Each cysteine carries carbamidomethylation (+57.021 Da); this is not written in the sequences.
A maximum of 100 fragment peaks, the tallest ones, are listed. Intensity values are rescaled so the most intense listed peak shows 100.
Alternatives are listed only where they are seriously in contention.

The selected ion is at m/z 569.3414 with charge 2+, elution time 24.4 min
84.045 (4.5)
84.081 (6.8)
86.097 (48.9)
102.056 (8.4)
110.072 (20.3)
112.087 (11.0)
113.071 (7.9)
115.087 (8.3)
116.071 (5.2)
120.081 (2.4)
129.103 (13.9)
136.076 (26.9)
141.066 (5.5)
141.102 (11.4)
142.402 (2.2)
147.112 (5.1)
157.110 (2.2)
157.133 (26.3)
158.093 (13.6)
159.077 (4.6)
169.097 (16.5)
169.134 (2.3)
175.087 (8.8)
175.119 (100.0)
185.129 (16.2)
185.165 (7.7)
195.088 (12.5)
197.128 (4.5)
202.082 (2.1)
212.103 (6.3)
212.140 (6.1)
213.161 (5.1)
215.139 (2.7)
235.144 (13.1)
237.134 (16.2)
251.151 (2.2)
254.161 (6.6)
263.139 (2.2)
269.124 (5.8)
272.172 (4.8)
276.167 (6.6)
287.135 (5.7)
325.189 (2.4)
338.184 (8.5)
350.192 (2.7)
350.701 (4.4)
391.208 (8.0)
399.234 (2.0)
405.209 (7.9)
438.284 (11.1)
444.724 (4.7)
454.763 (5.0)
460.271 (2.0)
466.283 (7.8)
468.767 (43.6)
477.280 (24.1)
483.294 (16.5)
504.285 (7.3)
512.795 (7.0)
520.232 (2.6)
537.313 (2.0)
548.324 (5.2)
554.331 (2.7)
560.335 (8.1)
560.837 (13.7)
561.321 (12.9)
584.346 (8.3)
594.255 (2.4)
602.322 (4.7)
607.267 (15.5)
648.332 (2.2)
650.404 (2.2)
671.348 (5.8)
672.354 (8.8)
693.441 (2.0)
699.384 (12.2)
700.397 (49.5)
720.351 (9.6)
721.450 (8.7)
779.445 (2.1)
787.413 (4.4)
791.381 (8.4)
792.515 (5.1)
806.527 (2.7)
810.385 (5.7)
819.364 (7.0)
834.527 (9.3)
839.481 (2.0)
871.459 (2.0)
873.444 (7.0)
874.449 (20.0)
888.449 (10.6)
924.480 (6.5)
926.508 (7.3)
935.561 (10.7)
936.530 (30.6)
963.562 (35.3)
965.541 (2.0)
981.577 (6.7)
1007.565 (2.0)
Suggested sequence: LAPRPSVLER, probability 95%
Calculated mass: 1136.6666 Da; Mass error: +1.5 ppm; Explained intensity: 53%; From protein: Endopeptidase IV (Protease IV, signal peptide peptidase) (sppA, Q0RCG7); Protein's organism: Frankia alni; Order taken from the database: P3-R4, P5-L8
Peaks accounted for: 84.045 is imm(E-H2O), 86.097 is imm(L/I), 102.056 is imm(E), 112.087 is imm(R-NH3), 141.102 is int(AP-CO), 157.110 is y1-H2O, 157.133 is a2, 158.093 is y1-NH3, 169.097 is int(AP), 175.119 is y1, 185.129 is b2, 185.165 is int(VL-CO), 213.161 is int(VL), 254.161 is int(PR), 287.135 is y2-NH3, 350.701 is y6++, 399.234 is y3-H2O, 438.284 is b4, 468.767 is y8-NH3++, 477.280 is y8++, 504.285 is y9-NH3++, 512.795 is y9++, 537.313 is int(PRPSV), 560.335 is precursor-H2O++, 560.837 is precursor-NH3++, 700.397 is y6, 806.527 is a8, 834.527 is b8, 839.481 is y7-NH3, 936.530 is y8-NH3, 963.562 is b9, 1007.565 is y9-NH3
Probable co-eluting peptide: GHPVPDSEPAISDETR/3 at m/z 569.60, with 195.088 is b2, 276.167 is y2, 391.208 is b4, 405.209 is y3, 607.267 is y5, 720.351 is y6, 819.364 is b8

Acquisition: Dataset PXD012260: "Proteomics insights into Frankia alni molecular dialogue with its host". The sample is from Frankia alni ACN14a. The sample: strain: ACN14a. Digestion was done with trypsin. The data come from Q Exactive.